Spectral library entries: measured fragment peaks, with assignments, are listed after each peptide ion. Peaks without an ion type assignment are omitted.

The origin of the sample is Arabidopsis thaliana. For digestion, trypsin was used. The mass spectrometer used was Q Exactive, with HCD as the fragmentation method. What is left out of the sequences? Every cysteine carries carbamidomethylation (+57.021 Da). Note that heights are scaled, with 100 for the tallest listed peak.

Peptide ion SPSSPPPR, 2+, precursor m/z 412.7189
157.097 <71.73%> <a(2)>
167.082 <11.95%> <b(2)-H2O>
175.119 <22.69%> <y(1)>
185.093 <44.58%> <b(2)>
195.114 <4.53%> <int PP>
233.643 <21.67%> <y(4)++>
254.114 <30.76%> <b(3)-H2O>
255.146 <6.00%> <y(2)-NH3>
268.154 <6.48%> <y(5)-H2O++>
272.125 <9.77%> <b(3)>
272.172 <12.46%> <y(2)>
341.145 <5.56%> <b(4)-H2O>
352.199 <16.05%> <y(3)-NH3>
369.227 <42.43%> <y(3)>
449.251 <17.71%> <y(4)-NH3>
466.278 <100.00%> <y(4)>
553.311 <41.31%> <y(5)>
622.332 <8.01%> <y(6)-H2O>
640.343 <96.04%> <y(6)>
737.398 <4.43%> <y(7)>
Confidence in the match: very high

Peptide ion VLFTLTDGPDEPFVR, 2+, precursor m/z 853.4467
120.081 <30.05%> <F immonium>
175.120 <15.42%> <y(1)>
185.165 <46.75%> <a(2)>
187.144 <9.40%> <int TL-CO>
197.129 <3.97%> <int TL-H2O>
213.160 <60.89%> <b(2)>
215.139 <13.98%> <int TL>
221.129 <9.93%> <int FT-CO>
231.113 <16.27%> <int FT-H2O>
233.166 <5.41%> <int LF-CO>
245.128 <1.95%> <int PF>
249.124 <18.52%> <int FT>
257.160 <1.72%> <y(2)-NH3>
261.160 <6.48%> <int LF>
274.189 <4.66%> <y(2)>
344.197 <32.69%> <int PFV>
360.229 <12.87%> <b(3)>
362.207 <11.41%> <int LFT>
433.279 <2.18%> <a(4)>
443.266 <18.87%> <b(4)-H2O>
461.276 <12.96%> <b(4)>
463.258 <1.99%> <int FTLT>
475.291 <1.62%> <int LFTL>
501.286 <7.15%> <y(4)-NH3>
518.310 <60.94%> <y(4)>
556.353 <5.66%> <b(5)-H2O>
629.342 <4.95%> <y(5)-H2O>
647.353 <51.17%> <y(5)>
664.831 <1.67%> <y(12)-H2O++>
738.368 <2.26%> <y(13)-H2O++>
762.376 <2.04%> <y(6)>
859.433 <25.73%> <y(7)>
899.436 <2.24%> <y(8)-NH3>
916.455 <100.00%> <y(8)>
1031.482 <33.72%> <y(9)>
1114.521 <4.13%> <y(10)-H2O>
1132.528 <45.17%> <y(10)>
1227.608 <1.66%> <y(11)-H2O>
1245.605 <8.42%> <y(11)>
1346.668 <5.84%> <y(12)>
Confidence in the match: very high

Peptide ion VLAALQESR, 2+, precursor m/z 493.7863
175.119 <16.75%> <y(1)>
185.165 <61.49%> <a(2)>
213.160 <28.78%> <b(2)>
256.166 <5.67%> <int LAA>
262.151 <34.77%> <y(2)>
284.197 <11.58%> <b(3)>
391.193 <6.78%> <y(3)>
502.228 <5.86%> <y(4)-NH3>
519.255 <18.89%> <y(4)>
632.339 <24.83%> <y(5)>
703.376 <32.55%> <y(6)>
774.412 <100.00%> <y(7)>
887.501 <11.61%> <y(8)>
Confidence in the match: very high